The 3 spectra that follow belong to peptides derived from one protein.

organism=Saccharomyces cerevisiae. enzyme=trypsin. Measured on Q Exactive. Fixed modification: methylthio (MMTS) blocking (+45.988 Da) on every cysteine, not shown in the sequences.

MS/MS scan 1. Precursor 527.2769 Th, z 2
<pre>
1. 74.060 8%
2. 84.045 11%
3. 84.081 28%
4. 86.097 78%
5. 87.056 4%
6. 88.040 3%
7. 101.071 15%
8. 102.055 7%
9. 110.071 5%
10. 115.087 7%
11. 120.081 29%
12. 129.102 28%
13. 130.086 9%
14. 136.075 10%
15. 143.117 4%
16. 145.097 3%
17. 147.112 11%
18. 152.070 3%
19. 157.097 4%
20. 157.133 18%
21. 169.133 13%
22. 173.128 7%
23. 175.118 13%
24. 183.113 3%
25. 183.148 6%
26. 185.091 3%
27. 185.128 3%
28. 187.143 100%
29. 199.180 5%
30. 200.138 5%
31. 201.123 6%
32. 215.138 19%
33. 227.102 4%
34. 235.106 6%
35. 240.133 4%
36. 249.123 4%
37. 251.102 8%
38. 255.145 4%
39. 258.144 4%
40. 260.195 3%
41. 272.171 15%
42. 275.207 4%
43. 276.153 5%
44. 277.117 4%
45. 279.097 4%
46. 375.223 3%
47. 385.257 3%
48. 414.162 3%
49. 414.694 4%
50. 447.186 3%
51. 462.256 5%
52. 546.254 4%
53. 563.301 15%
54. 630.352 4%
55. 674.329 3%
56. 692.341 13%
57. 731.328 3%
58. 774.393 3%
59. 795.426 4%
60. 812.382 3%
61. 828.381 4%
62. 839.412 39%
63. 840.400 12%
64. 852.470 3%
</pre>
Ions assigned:
y1	147.112
y2	276.153
y3	375.223
y4	462.256
y5	563.301
y6	692.341
y7	839.412
b2	215.138
y1-H2O	129.102
y1-NH3	130.086
y2-H2O	258.144
y6-H2O	674.329
a1	74.060
a2	187.143
internal FE-CO	249.123
internal FE	277.117
imm E-H2O	84.045
imm K-NH3	84.081
imm L/I	86.097
imm E	102.055
imm F	120.081
Interpretation: TLFETSVEK (0.99)

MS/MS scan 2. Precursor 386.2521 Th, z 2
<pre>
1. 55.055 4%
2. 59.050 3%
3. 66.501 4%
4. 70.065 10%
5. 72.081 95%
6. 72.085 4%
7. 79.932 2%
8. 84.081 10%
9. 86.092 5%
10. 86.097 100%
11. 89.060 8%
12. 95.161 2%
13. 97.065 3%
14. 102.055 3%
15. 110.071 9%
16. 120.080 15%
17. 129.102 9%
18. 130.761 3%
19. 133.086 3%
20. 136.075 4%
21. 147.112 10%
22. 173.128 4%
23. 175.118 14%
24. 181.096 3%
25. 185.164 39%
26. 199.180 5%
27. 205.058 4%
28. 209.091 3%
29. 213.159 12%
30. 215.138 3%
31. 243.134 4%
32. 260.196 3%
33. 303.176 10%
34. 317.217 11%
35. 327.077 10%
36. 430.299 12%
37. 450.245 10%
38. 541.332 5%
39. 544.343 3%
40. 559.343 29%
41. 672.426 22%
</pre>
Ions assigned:
y1	147.112
y2	260.196
y3	317.217
y4	430.299
y5	559.343
y6	672.426
b2	213.159
y1-H2O	129.102
y5-H2O	541.332
a2	185.164
internal LE-CO	215.138
internal LE	243.134
imm V	72.081
imm K-NH3	84.081
imm L/I	86.097
imm E	102.055
Interpretation: VLELGLK (0.99)

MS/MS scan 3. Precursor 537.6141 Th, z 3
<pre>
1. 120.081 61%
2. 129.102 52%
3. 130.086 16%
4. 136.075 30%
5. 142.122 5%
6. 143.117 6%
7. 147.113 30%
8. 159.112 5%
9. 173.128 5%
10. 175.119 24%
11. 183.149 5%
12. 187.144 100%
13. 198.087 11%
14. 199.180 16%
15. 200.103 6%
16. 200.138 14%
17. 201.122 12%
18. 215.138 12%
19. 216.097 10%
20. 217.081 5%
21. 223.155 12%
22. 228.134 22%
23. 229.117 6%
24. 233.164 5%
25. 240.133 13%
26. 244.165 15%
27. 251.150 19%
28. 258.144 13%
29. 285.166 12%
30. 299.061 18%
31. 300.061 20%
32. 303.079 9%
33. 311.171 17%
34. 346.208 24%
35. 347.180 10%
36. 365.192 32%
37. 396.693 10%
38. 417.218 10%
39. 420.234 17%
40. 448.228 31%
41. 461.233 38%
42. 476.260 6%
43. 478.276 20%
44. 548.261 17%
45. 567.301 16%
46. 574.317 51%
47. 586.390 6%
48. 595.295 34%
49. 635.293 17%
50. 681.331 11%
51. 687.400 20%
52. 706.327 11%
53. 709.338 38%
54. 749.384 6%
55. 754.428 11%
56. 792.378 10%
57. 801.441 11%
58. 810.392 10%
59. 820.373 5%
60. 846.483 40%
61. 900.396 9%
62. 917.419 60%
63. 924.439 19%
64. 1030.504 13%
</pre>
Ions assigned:
y1	147.113
y3	346.208
y4	461.233
y5	574.317
y6	687.400
y7	801.441
b2	285.166
b3	448.228
b4	595.295
b5	709.338
b6	810.392
y1-H2O	129.102
y1-NH3	130.086
y2-NH3	258.144
b6-H2O	792.378
b6-H2O^2	396.693
a3	420.234
a4	567.301
internal NT-H2O	198.087
internal AQ	200.103
internal NL-CO	200.138
internal LD-CO	201.122
internal NT	216.097
internal NL	228.134
internal LD	229.117
imm F	120.081
imm Y	136.075
Interpretation: RQYFNTNLLDAQK (0.99)

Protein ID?
mRNA 3'-end-processing protein RNA14 (RNA14, P25298).

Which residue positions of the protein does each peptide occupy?
VLELGLK (471-477), TLFETSVEK (504-512), RQYFNTNLLDAQK (645-657).

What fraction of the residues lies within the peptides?
The sequence coverage is 29 of 677 residues, equal to 4%.